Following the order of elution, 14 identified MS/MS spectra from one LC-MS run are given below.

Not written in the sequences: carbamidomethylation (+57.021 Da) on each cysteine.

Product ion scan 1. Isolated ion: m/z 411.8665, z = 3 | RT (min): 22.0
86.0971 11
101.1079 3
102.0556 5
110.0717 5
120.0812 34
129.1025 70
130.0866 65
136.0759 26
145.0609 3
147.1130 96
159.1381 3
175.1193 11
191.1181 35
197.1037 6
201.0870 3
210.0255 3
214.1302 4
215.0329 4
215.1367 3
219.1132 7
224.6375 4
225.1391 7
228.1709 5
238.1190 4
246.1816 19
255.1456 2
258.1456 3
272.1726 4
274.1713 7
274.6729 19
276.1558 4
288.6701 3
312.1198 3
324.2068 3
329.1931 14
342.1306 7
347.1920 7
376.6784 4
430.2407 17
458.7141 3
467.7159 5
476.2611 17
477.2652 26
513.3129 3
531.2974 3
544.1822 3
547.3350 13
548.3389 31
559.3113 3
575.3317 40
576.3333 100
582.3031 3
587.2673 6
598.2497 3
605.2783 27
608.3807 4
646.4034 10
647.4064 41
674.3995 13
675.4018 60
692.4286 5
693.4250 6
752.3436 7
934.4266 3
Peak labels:
y1: 175.1193
y2: 272.1726
y3: 329.1931
y4: 430.2407
y8: 934.4266
y8^2: 467.7159
y2-NH3: 255.1456
y8-H2O^2: 458.7141
imm K: 101.1079
imm E: 102.0556
imm Y: 136.0759
Top hit: NGKPEDYTGPR [90%]
Bonds covered: 5 of 10
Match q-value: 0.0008
Neutral mass: 1232.578 Da

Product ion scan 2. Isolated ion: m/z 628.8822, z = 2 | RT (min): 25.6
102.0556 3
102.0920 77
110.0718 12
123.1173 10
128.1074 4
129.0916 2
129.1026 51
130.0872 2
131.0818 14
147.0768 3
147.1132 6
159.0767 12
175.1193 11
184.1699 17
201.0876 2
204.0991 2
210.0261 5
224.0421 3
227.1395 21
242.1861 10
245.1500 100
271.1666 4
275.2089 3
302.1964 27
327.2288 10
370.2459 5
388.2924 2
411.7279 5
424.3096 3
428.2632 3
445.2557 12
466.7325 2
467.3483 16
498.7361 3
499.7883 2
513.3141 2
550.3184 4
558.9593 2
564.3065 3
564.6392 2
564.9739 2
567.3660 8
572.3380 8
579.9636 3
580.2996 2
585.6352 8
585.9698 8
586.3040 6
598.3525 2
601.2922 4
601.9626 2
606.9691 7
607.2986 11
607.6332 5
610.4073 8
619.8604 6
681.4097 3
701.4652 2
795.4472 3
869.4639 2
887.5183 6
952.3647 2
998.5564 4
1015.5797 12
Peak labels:
y1: 147.1132
y2: 275.2089
y3: 388.2924
y6: 701.4652
y8: 887.5183
y9: 1015.5797
y10^2: 572.3380
b2: 242.1861
b3: 370.2459
b8: 869.4639
y1-H2O: 129.1026
y1-NH3: 130.0872
y9-NH3: 998.5564
y9-NH3^2: 499.7883
imm E: 102.0556
Top hit: LKQADEALLKK [90%]
Bonds covered: 7 of 10
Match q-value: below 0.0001
Neutral mass: 1255.750 Da

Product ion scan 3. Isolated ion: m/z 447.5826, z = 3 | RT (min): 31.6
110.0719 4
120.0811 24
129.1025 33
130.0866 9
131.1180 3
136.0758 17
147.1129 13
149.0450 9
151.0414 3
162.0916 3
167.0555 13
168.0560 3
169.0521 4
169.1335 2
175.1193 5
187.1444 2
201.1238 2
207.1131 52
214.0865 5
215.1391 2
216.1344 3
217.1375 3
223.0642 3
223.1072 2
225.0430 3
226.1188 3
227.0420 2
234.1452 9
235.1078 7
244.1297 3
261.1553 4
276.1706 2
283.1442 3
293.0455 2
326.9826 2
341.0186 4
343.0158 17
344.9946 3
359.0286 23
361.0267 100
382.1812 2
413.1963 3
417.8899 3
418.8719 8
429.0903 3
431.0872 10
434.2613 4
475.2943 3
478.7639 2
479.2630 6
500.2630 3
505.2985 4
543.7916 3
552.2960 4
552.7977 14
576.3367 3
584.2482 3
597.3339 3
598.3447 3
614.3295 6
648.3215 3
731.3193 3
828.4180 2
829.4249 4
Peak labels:
y1: 147.1129
y2: 261.1553
y4: 475.2943
y10^2: 614.3295
y1-H2O: 129.1025
y1-NH3: 130.0866
y2-NH3: 244.1297
imm H: 110.0719
Top hit: ICDKVHITLNK [90%]
Bonds covered: 4 of 10
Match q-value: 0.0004
Neutral mass: 1339.726 Da
Further peaks fit a co-eluting peptide: SFFKDHAASLSK (3+), giving y2 234.1452, b2 235.1078, y4 434.2613, y5 505.2985, y6 576.3367, y8 828.4180

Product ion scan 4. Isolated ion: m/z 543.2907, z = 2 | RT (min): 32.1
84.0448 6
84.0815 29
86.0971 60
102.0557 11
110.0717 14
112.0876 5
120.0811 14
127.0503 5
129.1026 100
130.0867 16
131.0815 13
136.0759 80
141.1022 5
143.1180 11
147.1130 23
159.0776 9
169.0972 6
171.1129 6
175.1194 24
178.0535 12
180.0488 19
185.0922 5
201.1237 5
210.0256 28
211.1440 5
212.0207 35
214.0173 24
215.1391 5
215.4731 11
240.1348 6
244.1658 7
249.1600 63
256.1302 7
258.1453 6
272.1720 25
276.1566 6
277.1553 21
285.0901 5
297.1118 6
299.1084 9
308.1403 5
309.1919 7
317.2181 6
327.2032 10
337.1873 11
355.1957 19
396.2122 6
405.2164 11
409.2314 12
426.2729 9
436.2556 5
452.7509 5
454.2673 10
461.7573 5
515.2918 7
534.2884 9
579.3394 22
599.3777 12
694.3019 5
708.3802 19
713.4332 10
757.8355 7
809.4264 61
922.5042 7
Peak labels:
y1: 175.1194
y2: 272.1720
y3: 409.2314
y5: 579.3394
y6: 708.3802
y7: 809.4264
y7^2: 405.2164
y8: 922.5042
y8^2: 461.7573
b2: 277.1553
y7-H2O^2: 396.2122
y8-H2O^2: 452.7509
a2: 249.1600
precursor-H2O^2: 534.2884
int. GL-CO: 143.1180
int. GL: 171.1129
int. LT: 215.1391
imm E-H2O: 84.0448
imm L/I: 86.0971
imm E: 102.0557
imm H: 110.0717
imm R-NH3: 112.0876
imm Y: 136.0759
Top hit: YLTEGLHPR [99%]
Bonds covered: 7 of 8
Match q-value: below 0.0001
Neutral mass: 1084.567 Da

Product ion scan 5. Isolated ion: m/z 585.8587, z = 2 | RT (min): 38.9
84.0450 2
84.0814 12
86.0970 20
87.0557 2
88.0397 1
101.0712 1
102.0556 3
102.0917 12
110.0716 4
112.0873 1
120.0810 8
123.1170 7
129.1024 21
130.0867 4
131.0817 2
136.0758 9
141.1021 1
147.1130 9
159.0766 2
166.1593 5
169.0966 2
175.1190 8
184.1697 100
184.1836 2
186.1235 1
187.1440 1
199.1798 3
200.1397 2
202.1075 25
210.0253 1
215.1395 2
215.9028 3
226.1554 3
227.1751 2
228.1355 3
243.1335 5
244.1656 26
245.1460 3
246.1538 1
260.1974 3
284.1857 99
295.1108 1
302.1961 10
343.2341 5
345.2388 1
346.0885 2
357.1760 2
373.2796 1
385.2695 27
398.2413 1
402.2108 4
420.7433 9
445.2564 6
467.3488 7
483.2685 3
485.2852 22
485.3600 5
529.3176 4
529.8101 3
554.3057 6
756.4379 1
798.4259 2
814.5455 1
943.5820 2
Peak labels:
y1: 147.1130
y2: 260.1974
y3: 373.2796
y7: 814.5455
y8: 943.5820
y9^2: 529.3176
b2: 228.1355
b3: 357.1760
b7: 798.4259
y1-H2O: 129.1024
y1-NH3: 130.0867
a2: 200.1397
imm E-H2O: 84.0450
imm K-NH3: 84.0814
imm L/I: 86.0970
imm N: 87.0557
imm E: 102.0556
Top hit: INEAKEILLK [90%]
Bonds covered: 6 of 9
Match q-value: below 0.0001
Neutral mass: 1169.703 Da

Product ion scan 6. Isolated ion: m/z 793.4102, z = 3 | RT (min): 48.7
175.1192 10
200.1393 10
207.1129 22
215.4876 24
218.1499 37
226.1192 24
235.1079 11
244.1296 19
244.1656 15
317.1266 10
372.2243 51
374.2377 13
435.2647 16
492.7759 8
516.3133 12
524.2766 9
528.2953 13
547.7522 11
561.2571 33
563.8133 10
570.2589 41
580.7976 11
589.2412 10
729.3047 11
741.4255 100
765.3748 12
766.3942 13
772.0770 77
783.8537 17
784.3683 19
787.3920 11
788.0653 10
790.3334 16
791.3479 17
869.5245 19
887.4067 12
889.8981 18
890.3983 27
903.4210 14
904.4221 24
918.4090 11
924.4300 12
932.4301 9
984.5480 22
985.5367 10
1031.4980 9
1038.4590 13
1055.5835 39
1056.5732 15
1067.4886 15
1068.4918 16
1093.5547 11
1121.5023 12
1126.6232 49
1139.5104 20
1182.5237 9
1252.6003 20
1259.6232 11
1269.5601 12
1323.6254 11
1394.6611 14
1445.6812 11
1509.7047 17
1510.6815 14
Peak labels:
y2: 218.1499
y4: 374.2377
y6: 516.3133
y8: 741.4255
y9: 869.5245
y9^2: 435.2647
y10: 984.5480
y10^2: 492.7759
y11: 1055.5835
y11^2: 528.2953
y12: 1126.6232
y12^2: 563.8133
b2: 235.1079
b8: 924.4300
b9: 1038.4590
b10: 1139.5104
b10^2: 570.2589
b11: 1252.6003
b12: 1323.6254
b13: 1394.6611
b14: 1509.7047
b20^2: 1031.4980
y2-H2O: 200.1393
b10-H2O: 1121.5023
b10-H2O^2: 561.2571
a2: 207.1129
precursor-CH4SO^3: 772.0770
precursor-H2O^3: 787.3920
int. PQ: 226.1192
int. DK: 244.1296
Top hit: AYSLRDAM[Oxidation]NTLAADKPQAAGVAK [99%]
Bonds covered: 13 of 22
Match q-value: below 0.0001
Neutral mass: 2377.209 Da

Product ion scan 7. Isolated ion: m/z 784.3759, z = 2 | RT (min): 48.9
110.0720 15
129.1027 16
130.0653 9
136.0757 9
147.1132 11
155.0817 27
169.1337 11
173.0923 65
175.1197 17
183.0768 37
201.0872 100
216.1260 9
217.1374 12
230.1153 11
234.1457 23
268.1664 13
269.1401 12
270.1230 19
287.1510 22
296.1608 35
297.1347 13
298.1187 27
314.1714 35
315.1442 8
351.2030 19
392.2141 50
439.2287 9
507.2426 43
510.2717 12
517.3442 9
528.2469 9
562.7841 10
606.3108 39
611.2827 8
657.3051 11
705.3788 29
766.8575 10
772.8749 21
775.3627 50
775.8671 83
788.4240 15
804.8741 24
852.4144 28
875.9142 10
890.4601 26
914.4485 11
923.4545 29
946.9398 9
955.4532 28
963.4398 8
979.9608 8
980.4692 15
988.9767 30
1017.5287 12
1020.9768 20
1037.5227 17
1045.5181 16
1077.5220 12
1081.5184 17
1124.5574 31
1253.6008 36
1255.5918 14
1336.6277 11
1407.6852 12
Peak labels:
y1: 175.1197
y4: 517.3442
y7: 890.4601
y8: 1037.5227
y9: 1124.5574
y9^2: 562.7841
y10: 1253.6008
b2: 315.1442
b2-H2O: 297.1347
b2-NH3: 298.1187
a2: 287.1510
precursor-H2O^2: 775.3627
precursor-NH3^2: 775.8671
Top hit: QWESFDEETKLR [99%]
Bonds covered: 6 of 11
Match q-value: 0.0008
Neutral mass: 1566.737 Da
Further peaks fit a co-eluting peptide: EALMTTVHAM[Oxidation]TATQM[Oxidation]VVDGTSK (3+), giving y1 147.1132, b2 201.0872, y2 234.1457, b3 314.1714, y4 392.2141, y5 507.2426, y6 606.3108, y7 705.3788, y8 852.4144, y9 980.4692, y10 1081.5184

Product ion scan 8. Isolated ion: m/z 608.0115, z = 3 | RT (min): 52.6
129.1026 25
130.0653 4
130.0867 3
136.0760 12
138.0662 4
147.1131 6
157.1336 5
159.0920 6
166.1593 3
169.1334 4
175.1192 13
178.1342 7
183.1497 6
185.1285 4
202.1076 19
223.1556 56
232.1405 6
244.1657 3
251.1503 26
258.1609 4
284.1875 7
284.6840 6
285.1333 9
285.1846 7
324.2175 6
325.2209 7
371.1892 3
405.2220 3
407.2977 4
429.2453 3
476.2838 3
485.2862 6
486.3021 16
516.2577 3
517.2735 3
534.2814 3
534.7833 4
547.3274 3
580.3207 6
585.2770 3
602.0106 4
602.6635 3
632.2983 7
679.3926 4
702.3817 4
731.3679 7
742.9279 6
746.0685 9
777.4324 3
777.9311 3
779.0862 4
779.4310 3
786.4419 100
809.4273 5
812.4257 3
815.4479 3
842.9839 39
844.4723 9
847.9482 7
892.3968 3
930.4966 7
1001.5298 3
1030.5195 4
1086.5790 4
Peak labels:
y1: 175.1192
y4: 486.3021
y6: 702.3817
y9: 1001.5298
y13^2: 742.9279
y14^2: 786.4419
y15^2: 842.9839
b2: 251.1503
y2-H2O: 258.1609
y14-H2O^2: 777.4324
y14-NH3^2: 777.9311
a2: 223.1556
precursor-H2O^3: 602.0106
Top hit: HISTLLRGELSEPLTR [99%]
Bonds covered: 7 of 15
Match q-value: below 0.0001
Neutral mass: 1821.013 Da

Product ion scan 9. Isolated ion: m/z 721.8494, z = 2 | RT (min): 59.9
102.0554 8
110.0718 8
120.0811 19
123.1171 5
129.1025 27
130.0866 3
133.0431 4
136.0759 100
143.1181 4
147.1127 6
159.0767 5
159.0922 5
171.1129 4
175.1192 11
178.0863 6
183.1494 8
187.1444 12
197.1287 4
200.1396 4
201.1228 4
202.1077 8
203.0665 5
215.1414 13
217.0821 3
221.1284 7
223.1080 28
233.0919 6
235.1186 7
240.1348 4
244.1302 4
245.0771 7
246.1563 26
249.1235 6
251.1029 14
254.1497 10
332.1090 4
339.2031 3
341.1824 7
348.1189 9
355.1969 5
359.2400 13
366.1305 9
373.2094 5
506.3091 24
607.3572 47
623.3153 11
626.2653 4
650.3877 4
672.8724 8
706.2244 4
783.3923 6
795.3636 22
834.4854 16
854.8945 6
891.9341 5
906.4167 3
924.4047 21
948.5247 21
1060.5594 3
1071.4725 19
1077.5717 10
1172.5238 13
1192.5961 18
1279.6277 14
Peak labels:
y2: 246.1563
y3: 359.2400
y4: 506.3091
y5: 607.3572
y7: 834.4854
y8: 948.5247
y9: 1077.5717
y10: 1192.5961
y11: 1279.6277
b2: 251.1029
b3: 366.1305
b2-H2O: 233.0919
b3-H2O: 348.1189
a2: 223.1080
int. LT-CO: 187.1444
int. LT-H2O: 197.1287
int. SD: 203.0665
int. LT: 215.1414
int. DE-CO: 217.0821
int. TF-CO: 221.1284
int. DE: 245.0771
int. TF: 249.1235
int. SDE: 332.1090
imm E: 102.0554
imm F: 120.0811
imm Y: 136.0759
Top hit: YSDENNLTFIRA [99%]
Bonds covered: 9 of 11
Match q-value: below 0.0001
Neutral mass: 1441.684 Da

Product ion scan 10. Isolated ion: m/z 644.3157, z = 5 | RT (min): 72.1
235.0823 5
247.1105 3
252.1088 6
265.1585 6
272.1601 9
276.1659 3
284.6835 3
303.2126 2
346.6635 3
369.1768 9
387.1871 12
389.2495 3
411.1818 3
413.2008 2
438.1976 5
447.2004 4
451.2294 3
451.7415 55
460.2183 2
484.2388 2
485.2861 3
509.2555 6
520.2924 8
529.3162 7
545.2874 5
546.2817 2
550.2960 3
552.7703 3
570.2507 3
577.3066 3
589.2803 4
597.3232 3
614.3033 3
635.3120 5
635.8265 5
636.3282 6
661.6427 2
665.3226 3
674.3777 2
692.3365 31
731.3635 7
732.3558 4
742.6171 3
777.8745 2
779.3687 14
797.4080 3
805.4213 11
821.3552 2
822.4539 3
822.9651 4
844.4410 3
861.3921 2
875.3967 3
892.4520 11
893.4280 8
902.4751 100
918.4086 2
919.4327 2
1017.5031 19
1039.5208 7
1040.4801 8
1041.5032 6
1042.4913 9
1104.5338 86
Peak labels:
y2: 303.2126
y4: 529.3162
y4^2: 265.1585
y6: 731.3635
y7: 844.4410
y13^2: 777.8745
b2: 252.1088
b8: 821.3552
b8^2: 411.1818
b9: 918.4086
b18^3: 661.6427
b2-NH3: 235.0823
Top hit: NHPDKGGDPEVFKEITM[Oxidation]AYEVLSDPEKR [90%]
Bonds covered: 9 of 27
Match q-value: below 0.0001
Neutral mass: 3216.542 Da
Further peaks fit a co-eluting peptide: RGMSIM[Oxidation]NSFINDVFER (3+), giving y3 451.2294, b5 545.2874, y4 550.2960, y5 665.3226, y6 779.3687, y7 892.4520, y8 1039.5208

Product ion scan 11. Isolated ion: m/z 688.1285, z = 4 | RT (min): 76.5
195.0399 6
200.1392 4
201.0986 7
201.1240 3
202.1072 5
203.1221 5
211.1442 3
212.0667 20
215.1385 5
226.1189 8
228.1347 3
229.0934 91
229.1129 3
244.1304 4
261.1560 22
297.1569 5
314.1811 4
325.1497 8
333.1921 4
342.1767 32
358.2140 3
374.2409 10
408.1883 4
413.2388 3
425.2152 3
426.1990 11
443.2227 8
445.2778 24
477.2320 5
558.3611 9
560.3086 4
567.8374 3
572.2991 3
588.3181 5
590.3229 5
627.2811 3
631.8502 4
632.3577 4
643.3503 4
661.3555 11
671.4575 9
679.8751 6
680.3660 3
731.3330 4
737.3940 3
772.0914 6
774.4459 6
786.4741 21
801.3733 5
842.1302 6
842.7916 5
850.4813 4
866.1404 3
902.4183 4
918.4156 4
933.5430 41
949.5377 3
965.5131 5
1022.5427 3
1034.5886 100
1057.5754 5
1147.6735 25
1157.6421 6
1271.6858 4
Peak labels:
y2: 333.1921
y4: 590.3229
y5: 737.3940
y6: 850.4813
y7: 949.5377
y9^2: 567.8374
y16^2: 965.5131
y18^2: 1057.5754
y20^2: 1157.6421
y20^3: 772.0914
y22^3: 842.1302
y22^4: 631.8502
b3: 226.1189
Top hit: GPAPLSLALSHVEEVDGKVIFKEWK [90%]
Bonds covered: 10 of 24
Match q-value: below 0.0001
Neutral mass: 2748.485 Da
Further peaks fit a co-eluting peptide: NNITFDLIAINK (2+), giving b2 229.0934, y2 261.1560, b3 342.1767, y3 374.2409, b4 443.2227, y4 445.2778, y5 558.3611, y7 786.4741, y8 933.5430, y9 1034.5886, y10 1147.6735

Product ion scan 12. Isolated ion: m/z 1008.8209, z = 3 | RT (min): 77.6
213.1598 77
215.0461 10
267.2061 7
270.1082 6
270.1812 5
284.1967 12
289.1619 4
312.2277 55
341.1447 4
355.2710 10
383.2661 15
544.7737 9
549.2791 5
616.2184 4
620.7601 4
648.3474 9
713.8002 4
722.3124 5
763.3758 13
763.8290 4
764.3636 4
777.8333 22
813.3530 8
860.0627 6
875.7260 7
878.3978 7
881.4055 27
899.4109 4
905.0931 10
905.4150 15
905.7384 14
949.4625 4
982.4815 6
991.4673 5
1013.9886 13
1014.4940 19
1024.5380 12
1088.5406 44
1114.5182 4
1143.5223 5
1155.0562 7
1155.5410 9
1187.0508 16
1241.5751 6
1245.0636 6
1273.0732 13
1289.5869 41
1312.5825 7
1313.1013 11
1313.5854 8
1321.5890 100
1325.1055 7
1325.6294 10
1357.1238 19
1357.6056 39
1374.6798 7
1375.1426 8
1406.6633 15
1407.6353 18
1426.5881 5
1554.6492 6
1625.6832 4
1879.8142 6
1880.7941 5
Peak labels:
y3: 289.1619
y5: 549.2791
y6: 648.3474
y7: 763.3758
y8: 878.3978
y10: 1088.5406
y10^2: 544.7737
y18^2: 949.4625
y19^2: 1013.9886
y22^2: 1143.5223
y23^2: 1187.0508
y25^2: 1273.0732
y26^2: 1321.5890
y27^2: 1357.1238
y28^2: 1406.6633
b2: 213.1598
b3: 312.2277
b4: 383.2661
y10-CH4SO: 1024.5380
y26-H2O^2: 1312.5825
y26-NH3^2: 1313.1013
a4: 355.2710
int. PGD: 270.1082
int. LVA: 284.1967
int. APGD: 341.1447
y19^2 M+1: 1014.4940
Top hit: VLVAPGDSGSDERGPGGAWQPLDDVIM[Oxidation]GGR [90%]
Bonds covered: 14 of 29
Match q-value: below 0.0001
Neutral mass: 3023.441 Da

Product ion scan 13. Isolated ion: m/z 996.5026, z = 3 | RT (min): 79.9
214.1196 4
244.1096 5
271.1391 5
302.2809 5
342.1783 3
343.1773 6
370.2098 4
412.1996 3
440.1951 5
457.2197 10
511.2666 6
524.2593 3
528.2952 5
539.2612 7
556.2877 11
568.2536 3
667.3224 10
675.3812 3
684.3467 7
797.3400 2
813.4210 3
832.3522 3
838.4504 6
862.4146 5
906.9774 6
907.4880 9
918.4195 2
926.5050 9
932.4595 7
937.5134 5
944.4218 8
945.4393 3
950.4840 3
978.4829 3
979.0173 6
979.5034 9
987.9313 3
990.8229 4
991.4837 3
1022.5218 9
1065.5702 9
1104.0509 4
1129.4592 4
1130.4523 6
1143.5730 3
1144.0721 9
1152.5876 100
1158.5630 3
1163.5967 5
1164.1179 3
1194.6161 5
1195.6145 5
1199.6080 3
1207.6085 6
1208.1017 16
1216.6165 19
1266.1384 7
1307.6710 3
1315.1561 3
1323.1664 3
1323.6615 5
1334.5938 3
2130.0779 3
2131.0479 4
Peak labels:
y4: 524.2593
y16^2: 906.9774
y17^2: 950.4840
y18^2: 979.0173
y19^2: 1022.5218
y20^2: 1104.0509
y21^2: 1152.5876
y22^2: 1216.6165
y23^2: 1266.1384
y24^2: 1323.1664
b2: 244.1096
b3: 343.1773
b4: 457.2197
b5: 556.2877
b6: 684.3467
y21-H2O^2: 1143.5730
y21-NH3^2: 1144.0721
y22-H2O^2: 1207.6085
y22-NH3^2: 1208.1017
b4-NH3: 440.1951
b5-NH3: 539.2612
b6-NH3: 667.3224
a5: 528.2952
precursor-NH3^3: 990.8229
int. VN: 214.1196
int. GVN: 271.1391
int. NVQ: 342.1783
int. GVNV: 370.2098
y24^2 M+1: 1323.6615
Top hit: WGVNVQPYSGSPANFAAYTALLRPHDR [90%]
Bonds covered: 11 of 26
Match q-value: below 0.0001
Neutral mass: 2986.486 Da

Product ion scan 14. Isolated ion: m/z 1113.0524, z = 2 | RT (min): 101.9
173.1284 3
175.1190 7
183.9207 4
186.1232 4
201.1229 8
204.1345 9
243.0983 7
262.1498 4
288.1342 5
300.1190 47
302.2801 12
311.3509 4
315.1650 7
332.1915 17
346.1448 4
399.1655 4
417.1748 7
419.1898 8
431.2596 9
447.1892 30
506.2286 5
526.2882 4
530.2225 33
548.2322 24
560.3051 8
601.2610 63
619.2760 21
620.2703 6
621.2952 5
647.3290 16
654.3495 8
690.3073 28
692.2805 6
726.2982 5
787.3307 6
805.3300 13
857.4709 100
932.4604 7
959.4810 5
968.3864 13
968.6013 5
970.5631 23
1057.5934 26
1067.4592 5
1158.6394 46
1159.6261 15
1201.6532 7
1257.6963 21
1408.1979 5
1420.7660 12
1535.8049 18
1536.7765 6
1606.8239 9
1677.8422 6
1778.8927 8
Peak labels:
y2: 204.1345
y3: 332.1915
y4: 431.2596
y5: 560.3051
y6: 647.3290
y8: 857.4709
y9: 970.5631
y10: 1057.5934
y11: 1158.6394
y12: 1257.6963
y13: 1420.7660
y14: 1535.8049
y15: 1606.8239
y16: 1677.8422
y17: 1778.8927
b2: 243.0983
b3: 300.1190
b4: 447.1892
b5: 548.2322
b6: 619.2760
b7: 690.3073
b8: 805.3300
b9: 968.3864
b10: 1067.4592
y2-H2O: 186.1232
y3-NH3: 315.1650
b5-H2O: 530.2225
b6-H2O: 601.2610
b8-H2O: 787.3307
a4: 419.1898
int. VT-CO: 173.1284
int. VT: 201.1229
int. PLSEV: 526.2882
Top hit: [Acetyl]-AEGFTAADYVTSLPLSEVQGK [99%]
Bonds covered: 17 of 20
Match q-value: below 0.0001
Neutral mass: 2224.090 Da

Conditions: The sample derives from Ectocarpus siliculosus. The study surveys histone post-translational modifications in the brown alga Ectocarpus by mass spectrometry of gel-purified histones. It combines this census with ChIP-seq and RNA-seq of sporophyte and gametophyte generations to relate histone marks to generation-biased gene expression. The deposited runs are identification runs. Sample conditions: strain: Ec32; material: histones from isolated nuclei; extract: acid-extracted histones, SDS-PAGE gel band, protease digest. Cleavage enzyme: trypsin. Fragmentation: HCD; instrument: Q Exactive HF-X.